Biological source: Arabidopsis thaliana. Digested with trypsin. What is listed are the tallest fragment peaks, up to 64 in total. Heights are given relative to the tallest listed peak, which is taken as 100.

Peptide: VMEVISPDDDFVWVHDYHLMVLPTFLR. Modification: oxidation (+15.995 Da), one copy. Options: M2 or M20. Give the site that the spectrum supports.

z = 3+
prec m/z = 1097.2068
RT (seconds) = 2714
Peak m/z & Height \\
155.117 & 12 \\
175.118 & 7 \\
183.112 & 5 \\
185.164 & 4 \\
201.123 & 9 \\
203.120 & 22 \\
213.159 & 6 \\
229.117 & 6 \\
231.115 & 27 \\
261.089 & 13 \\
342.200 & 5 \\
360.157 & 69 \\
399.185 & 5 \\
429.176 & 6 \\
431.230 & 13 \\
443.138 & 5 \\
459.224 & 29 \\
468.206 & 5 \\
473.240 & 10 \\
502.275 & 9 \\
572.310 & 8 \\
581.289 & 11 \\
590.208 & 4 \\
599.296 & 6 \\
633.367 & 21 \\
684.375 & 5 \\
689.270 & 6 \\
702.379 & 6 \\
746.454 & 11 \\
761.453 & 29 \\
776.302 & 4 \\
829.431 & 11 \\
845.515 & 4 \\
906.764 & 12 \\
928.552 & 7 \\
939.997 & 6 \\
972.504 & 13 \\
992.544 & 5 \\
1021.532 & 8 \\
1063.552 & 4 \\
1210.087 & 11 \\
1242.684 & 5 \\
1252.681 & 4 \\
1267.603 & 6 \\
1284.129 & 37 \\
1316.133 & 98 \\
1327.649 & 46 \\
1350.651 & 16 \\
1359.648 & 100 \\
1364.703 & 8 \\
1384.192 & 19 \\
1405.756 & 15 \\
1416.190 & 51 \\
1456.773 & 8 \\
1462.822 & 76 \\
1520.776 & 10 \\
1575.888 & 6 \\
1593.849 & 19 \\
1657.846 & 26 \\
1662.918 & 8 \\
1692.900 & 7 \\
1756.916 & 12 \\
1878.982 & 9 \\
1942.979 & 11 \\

The ion evidence from b3 at 360.157, y21^2 at 1316.133 and y22^2 at 1359.648 matches a modified M20 and not a modification on M2. The position is M20, as in VMEVISPDDDFVWVHDYHLM[Oxidation]VLPTFLR.

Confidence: 99%
Fragment assignments: {"y1": 175.118, "y5": 633.367, "y6": 746.454, "y7": 845.515, "y8": 992.544, "y10": 1242.684, "y11": 1405.756, "y12": 1520.776, "y13": 1657.846, "y13^2": 829.431, "y14": 1756.916, "y15": 1942.979, "y16^2": 1021.532, "y19^2": 1210.087, "y20^2": 1267.603, "y21^2": 1316.133, "y22^2": 1359.648, "y23^2": 1416.190, "b2": 231.115, "b3": 360.157, "b4": 459.224, "b5": 572.310, "y8-64": 928.552, "y13-64": 1593.849, "y15-64": 1878.982, "y21-64^2": 1284.129, "y22-64^2": 1327.649, "y22-18^2": 1350.651, "y23-64^2": 1384.192, "a2": 203.120, "a4": 431.230, "IS-18 internal": 183.112, "VI-28 internal": 185.164, "IS internal": 201.123, "VI internal": 213.159, "EV internal": 229.117, "ME internal": 261.089, "EVI internal": 342.200, "PDDD internal": 443.138, "MEVI internal": 473.240, "PDDDF internal": 590.208, "PDDDFV internal": 689.270}